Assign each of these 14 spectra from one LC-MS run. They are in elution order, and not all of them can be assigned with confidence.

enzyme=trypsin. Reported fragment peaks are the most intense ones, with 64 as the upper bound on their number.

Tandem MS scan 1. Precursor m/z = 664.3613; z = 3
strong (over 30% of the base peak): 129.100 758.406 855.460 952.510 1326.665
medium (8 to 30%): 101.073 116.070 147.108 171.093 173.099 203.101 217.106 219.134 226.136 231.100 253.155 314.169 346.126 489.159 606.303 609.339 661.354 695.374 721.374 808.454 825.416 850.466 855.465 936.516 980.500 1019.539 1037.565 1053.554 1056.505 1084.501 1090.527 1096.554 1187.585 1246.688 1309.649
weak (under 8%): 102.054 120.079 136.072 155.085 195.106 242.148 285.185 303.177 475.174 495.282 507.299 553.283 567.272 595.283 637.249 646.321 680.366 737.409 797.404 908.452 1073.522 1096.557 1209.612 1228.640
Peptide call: KPPTAAELQTPPPPQSTTK isolated at M+2, 0.90
Modified residues: none
Backbone bonds with an ion: 7 of 18
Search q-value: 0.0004
Ions assigned: 102.054 [imm. E] | 116.070 [y2-NH3++] | 661.354 [y6] | 695.374 [b7] | 758.406 [y7] | 808.454 [b8] | 855.460 [y8] | 936.516 [b9] | 952.510 [y9] | 1037.565 [b10] | 1053.554 [y10]

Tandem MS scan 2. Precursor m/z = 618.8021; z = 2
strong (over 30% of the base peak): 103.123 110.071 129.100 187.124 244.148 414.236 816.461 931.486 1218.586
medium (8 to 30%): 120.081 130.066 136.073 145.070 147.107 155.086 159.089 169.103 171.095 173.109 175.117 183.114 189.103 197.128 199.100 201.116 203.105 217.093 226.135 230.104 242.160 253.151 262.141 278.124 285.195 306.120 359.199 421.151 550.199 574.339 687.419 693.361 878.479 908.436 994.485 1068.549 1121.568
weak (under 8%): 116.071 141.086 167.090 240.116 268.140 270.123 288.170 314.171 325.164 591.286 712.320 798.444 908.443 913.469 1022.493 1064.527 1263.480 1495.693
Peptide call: AN(-nh3)HDEITNAIR, 0.75
Ions assigned: 110.071 [imm. H] | 175.117 [y1] | 278.124 [a3] | 306.120 [b3] | 421.151 [b4] | 550.199 [b5] | 574.339 [y5] | 687.419 [y6] | 798.444 [y7-H2O] | 816.461 [y7] | 913.469 [y8-H2O] | 931.486 [y8] | 1068.549 [y9]

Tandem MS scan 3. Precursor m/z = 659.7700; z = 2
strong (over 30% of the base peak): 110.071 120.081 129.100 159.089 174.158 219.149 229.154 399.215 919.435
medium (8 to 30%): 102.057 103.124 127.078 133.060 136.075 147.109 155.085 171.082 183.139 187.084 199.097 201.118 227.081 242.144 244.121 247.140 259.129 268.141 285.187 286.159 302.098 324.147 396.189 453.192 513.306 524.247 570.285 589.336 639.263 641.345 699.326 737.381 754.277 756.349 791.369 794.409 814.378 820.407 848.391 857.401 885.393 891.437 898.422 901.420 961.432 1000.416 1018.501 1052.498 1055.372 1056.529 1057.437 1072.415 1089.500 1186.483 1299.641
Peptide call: VFWHEGENGED, 0.80
Ions assigned: 102.057 [imm. E] | 110.071 [imm. H] | 120.081 [imm. F] | 219.149 [a2] | 302.098 [y3-H2O] | 570.285 [b4] | 699.326 [b5] | 756.349 [b6] | 857.401 [a7] | 885.393 [b7] | 1055.372 [y9-NH3]

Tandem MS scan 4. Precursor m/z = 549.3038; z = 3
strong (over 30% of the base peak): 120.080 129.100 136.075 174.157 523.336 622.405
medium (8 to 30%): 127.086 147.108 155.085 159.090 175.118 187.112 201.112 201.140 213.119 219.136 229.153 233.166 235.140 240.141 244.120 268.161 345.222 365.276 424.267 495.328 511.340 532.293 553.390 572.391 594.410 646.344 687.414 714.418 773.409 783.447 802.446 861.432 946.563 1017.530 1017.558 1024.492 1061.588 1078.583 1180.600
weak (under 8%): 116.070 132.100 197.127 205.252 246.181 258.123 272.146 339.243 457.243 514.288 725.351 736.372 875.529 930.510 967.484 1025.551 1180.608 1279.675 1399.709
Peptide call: RGPLVVYSQDN(deam)GLVK, 0.75
Ions assigned: 136.075 [imm. Y] | 229.153 [y2-NH3] | 246.181 [y2] | 424.267 [b4] | 514.288 [y5-NH3] | 523.336 [b5] | 594.410 [a6] | 622.405 [b6] | 646.344 [y6] | 861.432 [y8] | 1024.492 [y9]

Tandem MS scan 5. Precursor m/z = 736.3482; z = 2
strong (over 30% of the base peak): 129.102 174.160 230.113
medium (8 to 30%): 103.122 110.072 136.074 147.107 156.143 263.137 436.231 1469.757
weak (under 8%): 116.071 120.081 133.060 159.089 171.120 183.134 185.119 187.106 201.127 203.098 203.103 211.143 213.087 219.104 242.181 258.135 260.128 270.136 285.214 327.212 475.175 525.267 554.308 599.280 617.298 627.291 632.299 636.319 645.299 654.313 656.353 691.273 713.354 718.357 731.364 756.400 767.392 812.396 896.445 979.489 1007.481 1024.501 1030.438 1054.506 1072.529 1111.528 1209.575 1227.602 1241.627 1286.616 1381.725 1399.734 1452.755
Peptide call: IDMSQEIESYQK isolated at M+1, 0.90
Modified residues: none
Backbone bonds with an ion: 6 of 11
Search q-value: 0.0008
Ions assigned: 129.102 [y1-H2O] | 136.074 [imm. Y] | 525.267 [y4] | 654.313 [y5] | 767.392 [y6] | 896.445 [y7] | 1007.481 [y8-NH3] | 1024.501 [y8] | 1111.528 [y9]

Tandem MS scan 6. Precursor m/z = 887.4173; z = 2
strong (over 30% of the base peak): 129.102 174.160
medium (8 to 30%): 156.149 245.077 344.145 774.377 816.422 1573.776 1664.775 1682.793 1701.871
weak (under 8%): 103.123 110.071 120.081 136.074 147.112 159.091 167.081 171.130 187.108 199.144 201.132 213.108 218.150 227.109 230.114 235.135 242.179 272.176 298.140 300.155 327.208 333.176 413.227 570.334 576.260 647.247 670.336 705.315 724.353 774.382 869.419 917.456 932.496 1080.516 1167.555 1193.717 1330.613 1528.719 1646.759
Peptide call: EDVVYSYVIENEEGK isolated at M+1, 0.99
Modified residues: none
Backbone bonds with an ion: 9 of 14
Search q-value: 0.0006
Ions assigned: 129.102 [y1-H2O] | 136.074 [imm. Y] | 147.112 [y1] | 187.108 [y2-NH3] | 245.077 [b2] | 333.176 [y3] | 344.145 [b3] | 576.260 [y5] | 917.456 [y8] | 1080.516 [y9] | 1167.555 [y10] | 1330.613 [y11]

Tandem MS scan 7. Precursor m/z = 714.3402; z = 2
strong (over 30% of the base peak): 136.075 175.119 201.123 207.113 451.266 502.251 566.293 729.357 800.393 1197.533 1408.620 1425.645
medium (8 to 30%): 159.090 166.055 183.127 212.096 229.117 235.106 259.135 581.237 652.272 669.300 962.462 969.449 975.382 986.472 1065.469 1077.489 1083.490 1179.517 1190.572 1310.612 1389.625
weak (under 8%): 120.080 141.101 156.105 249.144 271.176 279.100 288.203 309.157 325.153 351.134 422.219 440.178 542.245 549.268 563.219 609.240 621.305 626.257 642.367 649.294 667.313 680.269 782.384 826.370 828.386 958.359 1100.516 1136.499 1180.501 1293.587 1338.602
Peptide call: AYLDYFNYLDK isolated at M+3, 0.45
Ions assigned: 120.080 [imm. F] | 136.075 [imm. Y] | 207.113 [a2] | 235.106 [b2] | 782.384 [y6-NH3] | 962.462 [y7] | 1077.489 [y8] | 1190.572 [y9]

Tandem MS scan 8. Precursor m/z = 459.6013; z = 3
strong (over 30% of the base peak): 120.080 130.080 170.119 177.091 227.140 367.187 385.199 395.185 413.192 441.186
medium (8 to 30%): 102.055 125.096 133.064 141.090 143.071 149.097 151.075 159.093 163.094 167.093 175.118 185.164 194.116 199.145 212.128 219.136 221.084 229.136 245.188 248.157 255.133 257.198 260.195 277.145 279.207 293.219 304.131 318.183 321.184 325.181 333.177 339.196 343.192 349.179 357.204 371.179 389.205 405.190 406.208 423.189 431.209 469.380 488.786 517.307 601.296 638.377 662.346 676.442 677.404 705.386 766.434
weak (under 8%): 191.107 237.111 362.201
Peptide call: unknown

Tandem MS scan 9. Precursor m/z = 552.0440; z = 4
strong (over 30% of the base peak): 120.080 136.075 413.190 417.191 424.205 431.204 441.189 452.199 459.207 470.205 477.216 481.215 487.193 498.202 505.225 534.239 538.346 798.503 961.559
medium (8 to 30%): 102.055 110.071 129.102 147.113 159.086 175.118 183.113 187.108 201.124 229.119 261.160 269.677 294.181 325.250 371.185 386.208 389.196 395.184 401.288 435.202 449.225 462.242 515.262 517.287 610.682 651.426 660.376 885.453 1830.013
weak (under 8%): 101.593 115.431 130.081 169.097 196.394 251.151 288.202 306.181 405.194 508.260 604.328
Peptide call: LDM(ox)SIDRDPALYFIHILR isolated at M+1, 0.80 / LDMSIDRDP(ox)ALYFIHILR isolated at M+1, 0.15
These differ only in where the modification sits.
Ions assigned (top candidate): 110.071 [imm. H] | 120.080 [imm. F] | 136.075 [imm. Y] | 175.118 [y1] | 201.124 [a2] | 229.119 [b2] | 261.160 [y4-NH3++] | 269.677 [y4++] | 288.202 [y2] | 401.288 [y3] | 424.205 [b7++] | 538.346 [y4] | 651.426 [y5] | 798.503 [y6] | 961.559 [y7]

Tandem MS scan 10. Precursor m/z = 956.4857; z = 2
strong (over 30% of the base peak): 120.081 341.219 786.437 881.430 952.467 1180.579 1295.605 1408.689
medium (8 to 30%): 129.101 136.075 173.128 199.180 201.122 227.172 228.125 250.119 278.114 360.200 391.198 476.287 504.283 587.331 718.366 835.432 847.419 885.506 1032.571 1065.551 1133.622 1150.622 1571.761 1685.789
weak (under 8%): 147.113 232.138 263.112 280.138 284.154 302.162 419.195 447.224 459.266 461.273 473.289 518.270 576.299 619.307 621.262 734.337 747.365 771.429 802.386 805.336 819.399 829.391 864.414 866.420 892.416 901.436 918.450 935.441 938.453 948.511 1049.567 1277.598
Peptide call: ILNYIDDLAYMNIGAGR, 0.99
Modified residues: none
Backbone bonds with an ion: 12 of 16
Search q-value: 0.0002
Peptide ends: one end was not made by the enzyme
Ions assigned: 136.075 [imm. Y] | 199.180 [a2] | 227.172 [b2] | 232.138 [y2] | 250.119 [internal NY-CO] | 278.114 [internal NY] | 341.219 [b3] | 360.200 [y4] | 391.198 [internal LNY] | 476.287 [a4] | 504.283 [b4] | 587.331 [y6] | 718.366 [y7] | 847.419 [b7] | 881.430 [y8] | 935.441 [y9-NH3] | 952.467 [y9] | 1065.551 [y10] | 1180.579 [y11] | 1277.598 [y12-H2O] | 1295.605 [y12] | 1408.689 [y13] | 1571.761 [y14] | 1685.789 [y15]

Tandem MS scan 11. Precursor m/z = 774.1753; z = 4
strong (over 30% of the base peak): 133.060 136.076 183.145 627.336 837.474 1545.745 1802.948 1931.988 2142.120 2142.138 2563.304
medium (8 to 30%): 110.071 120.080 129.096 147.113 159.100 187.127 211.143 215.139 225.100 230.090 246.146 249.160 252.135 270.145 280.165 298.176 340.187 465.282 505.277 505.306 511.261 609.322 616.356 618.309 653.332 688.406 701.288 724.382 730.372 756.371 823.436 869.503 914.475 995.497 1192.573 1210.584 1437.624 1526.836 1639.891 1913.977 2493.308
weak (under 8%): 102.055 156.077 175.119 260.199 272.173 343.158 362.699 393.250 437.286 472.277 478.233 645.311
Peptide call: PLSLSEPIIPLEYNLDLTVDHVKPNFK isolated at M+2, 0.90
Modified residues: none
Backbone bonds with an ion: 12 of 26
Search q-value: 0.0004
Ions assigned: 102.055 [imm. E] | 110.071 [imm. H] | 120.080 [imm. F] | 136.076 [imm. Y] | 147.113 [y1] | 211.143 [b2] | 215.139 [internal LT] | 280.165 [b3-H2O] | 298.176 [b3] | 340.187 [internal EPI] | 393.250 [b4-H2O] | 505.277 [y4] | 609.322 [b6-H2O] | 627.336 [b6] | 724.382 [b7] | 837.474 [b8] | 869.503 [y7] | 1639.891 [y14] | 1802.948 [y15] | 1913.977 [y16-H2O] | 1931.988 [y16] | 2142.120 [y18]

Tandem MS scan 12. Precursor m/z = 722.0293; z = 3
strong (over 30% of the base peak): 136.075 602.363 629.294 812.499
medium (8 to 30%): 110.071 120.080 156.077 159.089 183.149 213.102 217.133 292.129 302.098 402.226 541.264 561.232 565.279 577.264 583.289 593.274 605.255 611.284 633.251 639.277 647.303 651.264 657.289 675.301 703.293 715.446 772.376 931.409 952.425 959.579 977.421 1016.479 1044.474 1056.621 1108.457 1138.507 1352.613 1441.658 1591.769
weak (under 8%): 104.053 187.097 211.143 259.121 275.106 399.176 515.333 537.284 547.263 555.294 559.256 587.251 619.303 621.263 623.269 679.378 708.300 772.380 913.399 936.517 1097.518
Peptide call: DADVFKN(deam)GEMPFPISLAVGR, 0.90
Modified residues: deamidation on N7
Backbone bonds with an ion: 7 of 19
Ions assigned: 104.053 [imm. M] | 120.080 [imm. F] | 302.098 [b3] | 515.333 [y5] | 602.363 [y6] | 715.446 [y7] | 812.499 [y8] | 977.421 [b9] | 1056.621 [y10] | 1108.457 [b10]

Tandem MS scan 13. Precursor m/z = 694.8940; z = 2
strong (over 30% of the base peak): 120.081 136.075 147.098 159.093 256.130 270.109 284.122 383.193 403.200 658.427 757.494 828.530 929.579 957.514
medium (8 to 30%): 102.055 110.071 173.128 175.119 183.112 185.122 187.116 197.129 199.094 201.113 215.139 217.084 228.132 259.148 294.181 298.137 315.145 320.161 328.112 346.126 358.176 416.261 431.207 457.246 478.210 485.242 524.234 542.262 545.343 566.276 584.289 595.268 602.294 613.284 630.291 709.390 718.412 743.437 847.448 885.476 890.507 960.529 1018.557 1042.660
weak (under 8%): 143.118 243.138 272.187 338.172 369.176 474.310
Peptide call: ESELTAVIASVLR isolated at M+1, 0.99
Modified residues: none
Backbone bonds with an ion: 9 of 12
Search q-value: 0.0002
Ions assigned: 102.055 [a1] | 175.119 [y1] | 217.084 [b2] | 328.112 [b3-H2O] | 346.126 [b3] | 474.310 [y4] | 545.343 [y5] | 613.284 [b6-H2O] | 658.427 [y6] | 757.494 [y7] | 828.530 [y8] | 929.579 [y9] | 1042.660 [y10]

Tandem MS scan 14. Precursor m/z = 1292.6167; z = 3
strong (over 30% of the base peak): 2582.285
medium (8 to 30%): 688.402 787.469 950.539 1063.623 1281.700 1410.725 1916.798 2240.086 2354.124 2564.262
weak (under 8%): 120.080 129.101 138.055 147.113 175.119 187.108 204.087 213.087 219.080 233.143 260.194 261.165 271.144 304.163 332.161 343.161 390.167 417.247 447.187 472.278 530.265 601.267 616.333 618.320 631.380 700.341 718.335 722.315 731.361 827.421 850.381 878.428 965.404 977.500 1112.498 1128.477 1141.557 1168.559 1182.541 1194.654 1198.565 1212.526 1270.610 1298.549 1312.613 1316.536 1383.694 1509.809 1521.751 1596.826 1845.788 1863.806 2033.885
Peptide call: M(ox)ALFQDQDYTSPYEGTAVMLSVESMLYVGTILER isolated at M+2, 0.99
Modified residues: oxidation on M1
Backbone bonds with an ion: 22 of 33
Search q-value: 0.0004
Ions assigned: 120.080 [imm. F] | 175.119 [y1] | 187.108 [internal SV] | 219.080 [b2] | 304.163 [y2] | 332.161 [b3] | 390.167 [internal PYE] | 417.247 [y3] | 447.187 [internal PYEG] | 631.380 [y5] | 688.402 [y6] | 722.315 [b6] | 787.469 [y7] | 850.381 [b7] | 950.539 [y8] | 965.404 [b8] | 1063.623 [y9] | 1128.477 [b9] | 1194.654 [y10] | 1270.610 [p-CH4SO+++] | 1281.700 [y11] | 1298.549 [b11-H2O] | 1316.536 [b11] | 1410.725 [y12] | 1509.809 [y13] | 1596.826 [y14] | 1845.788 [b16-H2O] | 1863.806 [b16] | 1916.798 [b17-H2O] | 2033.885 [b18]